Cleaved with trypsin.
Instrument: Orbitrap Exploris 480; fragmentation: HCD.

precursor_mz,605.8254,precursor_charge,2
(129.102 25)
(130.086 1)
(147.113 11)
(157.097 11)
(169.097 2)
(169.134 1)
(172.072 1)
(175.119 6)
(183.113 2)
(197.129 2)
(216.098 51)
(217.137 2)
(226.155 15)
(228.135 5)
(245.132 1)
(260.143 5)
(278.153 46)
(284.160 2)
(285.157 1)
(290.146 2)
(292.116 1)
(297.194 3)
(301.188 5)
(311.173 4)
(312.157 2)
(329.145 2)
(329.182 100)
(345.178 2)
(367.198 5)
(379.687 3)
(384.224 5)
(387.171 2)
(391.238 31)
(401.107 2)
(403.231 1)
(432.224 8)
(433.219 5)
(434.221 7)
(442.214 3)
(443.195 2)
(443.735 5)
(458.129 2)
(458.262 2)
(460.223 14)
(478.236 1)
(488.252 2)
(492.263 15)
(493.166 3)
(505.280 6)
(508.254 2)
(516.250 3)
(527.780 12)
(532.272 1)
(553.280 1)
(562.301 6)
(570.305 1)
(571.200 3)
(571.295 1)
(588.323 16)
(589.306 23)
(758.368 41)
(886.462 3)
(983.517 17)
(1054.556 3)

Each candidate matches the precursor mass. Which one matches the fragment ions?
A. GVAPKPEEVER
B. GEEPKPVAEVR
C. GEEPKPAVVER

Final answer: A, GVAPKPEEVER.

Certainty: 99%
Peak labels: 175.119: y1, 403.231: y3, 532.272: y4, 758.368: y6, 379.687: y6++, 886.462: y7, 443.735: y7++, 983.517: y8, 492.263: y8++, 1054.556: y9, 527.780: y9++, 157.097: b2, 228.135: b3, 129.102: a2, 297.194: internal-APK